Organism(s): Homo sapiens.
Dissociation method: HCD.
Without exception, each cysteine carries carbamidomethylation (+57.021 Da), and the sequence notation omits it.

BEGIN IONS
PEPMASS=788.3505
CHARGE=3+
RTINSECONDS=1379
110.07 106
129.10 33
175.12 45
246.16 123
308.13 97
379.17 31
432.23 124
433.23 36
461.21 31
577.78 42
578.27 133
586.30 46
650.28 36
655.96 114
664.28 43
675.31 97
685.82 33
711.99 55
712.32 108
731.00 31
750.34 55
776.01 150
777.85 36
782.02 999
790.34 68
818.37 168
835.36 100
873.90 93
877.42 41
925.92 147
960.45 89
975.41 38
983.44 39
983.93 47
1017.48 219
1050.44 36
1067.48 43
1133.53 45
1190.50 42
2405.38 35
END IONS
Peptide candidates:
- ATGPADSQHESQHGGLDQDGEAR (prob. 0.90)
Modified residues: none | Formula: C93H143N33O40 | Calculated mass: 2362.0170 Da | Precursor error: +5.4 ppm | Share of listed intensity explained: 37% | Cleavages seen: 12 of 22 | Observed mass: 2362.030 Da | Order not fixed by the main ion series: A1-G3, P4-A5, S7-Q8, H9-Q12, G15-L16, Q18-D19, G20-E21
Identified fragments:
ion	m/z
imm. H	110.07
y1	175.12
y2	246.16
y4	432.23
y11++	577.78
y6	675.31
y7	790.34
y15++	818.37
y16-NH3++	873.90
y17++	925.92
y9	960.45
y18++	983.44
y10	1017.48
b21-H2O++	1050.44
y20++	1067.48